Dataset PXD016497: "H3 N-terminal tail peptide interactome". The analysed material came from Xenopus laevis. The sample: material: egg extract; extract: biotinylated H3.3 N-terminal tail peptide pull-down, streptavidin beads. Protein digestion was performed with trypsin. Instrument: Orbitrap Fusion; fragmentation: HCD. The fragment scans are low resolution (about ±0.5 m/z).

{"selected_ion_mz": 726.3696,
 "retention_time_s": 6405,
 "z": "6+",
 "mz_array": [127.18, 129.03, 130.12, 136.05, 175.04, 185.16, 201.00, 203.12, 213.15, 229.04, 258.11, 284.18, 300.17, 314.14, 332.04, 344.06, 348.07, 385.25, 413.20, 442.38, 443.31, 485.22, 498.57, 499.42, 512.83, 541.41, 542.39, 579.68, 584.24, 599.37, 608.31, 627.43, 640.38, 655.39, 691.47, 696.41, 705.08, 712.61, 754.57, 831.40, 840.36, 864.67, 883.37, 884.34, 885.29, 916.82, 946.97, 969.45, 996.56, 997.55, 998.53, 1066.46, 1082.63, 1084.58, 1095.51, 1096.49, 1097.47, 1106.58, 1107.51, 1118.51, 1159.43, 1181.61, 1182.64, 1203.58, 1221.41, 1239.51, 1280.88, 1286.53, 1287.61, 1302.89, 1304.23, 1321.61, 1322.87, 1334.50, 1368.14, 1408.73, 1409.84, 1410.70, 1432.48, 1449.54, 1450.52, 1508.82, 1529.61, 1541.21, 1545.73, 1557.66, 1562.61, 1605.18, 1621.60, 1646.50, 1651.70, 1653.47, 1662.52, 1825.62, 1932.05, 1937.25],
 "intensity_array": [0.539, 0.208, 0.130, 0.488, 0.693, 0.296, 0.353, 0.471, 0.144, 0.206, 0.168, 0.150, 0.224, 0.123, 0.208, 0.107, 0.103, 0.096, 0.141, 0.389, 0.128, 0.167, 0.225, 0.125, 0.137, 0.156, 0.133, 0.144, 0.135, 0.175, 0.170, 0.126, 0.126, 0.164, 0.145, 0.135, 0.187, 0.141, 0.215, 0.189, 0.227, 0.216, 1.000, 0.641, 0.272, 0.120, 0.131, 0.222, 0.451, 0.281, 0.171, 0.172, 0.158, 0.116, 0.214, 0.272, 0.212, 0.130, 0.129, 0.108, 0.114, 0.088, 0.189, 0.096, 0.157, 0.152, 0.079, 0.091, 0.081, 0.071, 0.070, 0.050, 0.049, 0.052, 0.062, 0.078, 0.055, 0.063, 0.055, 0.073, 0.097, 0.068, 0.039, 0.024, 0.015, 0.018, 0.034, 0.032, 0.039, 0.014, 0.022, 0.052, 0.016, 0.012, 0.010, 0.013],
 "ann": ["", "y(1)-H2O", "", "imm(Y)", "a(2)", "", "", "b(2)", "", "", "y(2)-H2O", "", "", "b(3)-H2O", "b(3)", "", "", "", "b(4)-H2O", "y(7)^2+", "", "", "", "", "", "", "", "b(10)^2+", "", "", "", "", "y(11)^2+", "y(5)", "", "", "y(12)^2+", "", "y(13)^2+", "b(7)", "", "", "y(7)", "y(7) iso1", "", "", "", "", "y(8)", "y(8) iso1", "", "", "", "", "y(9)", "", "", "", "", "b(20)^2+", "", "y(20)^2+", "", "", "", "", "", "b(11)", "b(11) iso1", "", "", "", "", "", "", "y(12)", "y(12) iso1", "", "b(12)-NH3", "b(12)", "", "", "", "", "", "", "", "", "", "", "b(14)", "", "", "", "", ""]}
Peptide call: AMEVDERPTEQYSDIGGLDKQIQELVEAIVLPMNHKEK
Chance of being right: 0.99
Next best: nothing close
Mods: none
Molecular formula: C188H306N50O64S2
Monoisotopic mass: 4352.1668 Da
Precursor mass error: +1.6 ppm
Share of listed intensity explained: 45%
Backbone bonds with an ion: 16 of 37
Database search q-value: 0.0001
Residues whose order the peaks leave open: A1-M2, V4-R7, P8-E10, S13-D14, I15-L18, D19-K20, Q21-L25, A28-I29, P32-M33, N34-K38